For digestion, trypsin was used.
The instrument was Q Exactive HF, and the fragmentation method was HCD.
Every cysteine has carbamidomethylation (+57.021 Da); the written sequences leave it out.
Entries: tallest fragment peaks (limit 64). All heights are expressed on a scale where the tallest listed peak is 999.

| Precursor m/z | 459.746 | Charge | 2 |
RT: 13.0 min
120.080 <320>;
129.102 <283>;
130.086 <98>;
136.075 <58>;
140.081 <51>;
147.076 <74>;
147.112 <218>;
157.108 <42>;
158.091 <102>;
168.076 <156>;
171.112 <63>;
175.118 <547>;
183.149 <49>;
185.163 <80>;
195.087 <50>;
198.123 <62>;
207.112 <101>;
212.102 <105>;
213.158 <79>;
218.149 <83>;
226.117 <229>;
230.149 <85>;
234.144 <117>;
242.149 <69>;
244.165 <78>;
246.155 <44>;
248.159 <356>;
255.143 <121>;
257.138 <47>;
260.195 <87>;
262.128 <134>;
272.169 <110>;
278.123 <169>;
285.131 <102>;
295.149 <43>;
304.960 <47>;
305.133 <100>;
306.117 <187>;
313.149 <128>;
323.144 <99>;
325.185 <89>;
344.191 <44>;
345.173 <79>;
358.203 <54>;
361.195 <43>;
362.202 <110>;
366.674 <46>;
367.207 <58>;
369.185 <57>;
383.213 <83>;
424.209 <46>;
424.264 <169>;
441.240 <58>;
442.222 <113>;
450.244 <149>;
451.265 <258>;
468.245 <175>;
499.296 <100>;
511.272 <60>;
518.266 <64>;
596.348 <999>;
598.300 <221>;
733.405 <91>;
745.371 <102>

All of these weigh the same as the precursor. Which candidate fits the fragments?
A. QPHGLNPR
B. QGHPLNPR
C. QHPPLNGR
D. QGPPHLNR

B, sequence QGHPLNPR. Totals of matched b and y ions: 4 for A, 7 for B, 1 for C and 3 for D.

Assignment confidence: very strong, 99%
Ion assignments: y(5) = 596.348; y(1) = 175.118; b(3)-17 = 306.117; b(2)-18 = 168.076; y(2)-17 = 255.143; y(2) = 272.169; a(2) = 158.091; b(3)-18 = 305.133; y(4) = 499.296; b(3) = 323.144; y(6) = 733.405; internal PLN = 325.185; y(6)^2 = 367.207; y(3)-17 = 369.185; a(3) = 295.149; y(1)-18 = 157.108